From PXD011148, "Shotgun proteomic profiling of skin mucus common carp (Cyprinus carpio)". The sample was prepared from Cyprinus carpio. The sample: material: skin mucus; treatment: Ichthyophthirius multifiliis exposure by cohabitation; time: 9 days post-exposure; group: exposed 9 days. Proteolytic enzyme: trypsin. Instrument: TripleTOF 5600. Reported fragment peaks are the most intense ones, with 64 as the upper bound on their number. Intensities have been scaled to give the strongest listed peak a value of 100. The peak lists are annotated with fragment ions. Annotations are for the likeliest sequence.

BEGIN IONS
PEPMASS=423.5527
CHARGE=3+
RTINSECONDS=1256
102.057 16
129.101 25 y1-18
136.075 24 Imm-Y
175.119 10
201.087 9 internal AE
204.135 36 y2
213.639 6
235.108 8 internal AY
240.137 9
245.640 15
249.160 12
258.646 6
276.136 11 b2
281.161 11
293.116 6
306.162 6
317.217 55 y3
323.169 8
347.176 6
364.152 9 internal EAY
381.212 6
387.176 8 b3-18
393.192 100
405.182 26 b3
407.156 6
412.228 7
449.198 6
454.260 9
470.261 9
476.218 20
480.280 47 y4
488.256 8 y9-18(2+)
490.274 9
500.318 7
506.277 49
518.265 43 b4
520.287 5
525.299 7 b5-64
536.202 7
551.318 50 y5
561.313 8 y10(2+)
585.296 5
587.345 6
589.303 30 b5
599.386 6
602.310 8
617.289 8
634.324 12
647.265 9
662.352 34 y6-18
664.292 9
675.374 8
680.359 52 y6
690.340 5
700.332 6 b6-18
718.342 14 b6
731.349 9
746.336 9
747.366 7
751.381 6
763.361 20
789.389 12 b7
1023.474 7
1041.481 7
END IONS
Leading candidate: M[+15.9949]KELAEAYLGK [tentative, 45%]; else M[+15.9949]KEIAEAYLGK [tentative, 45%]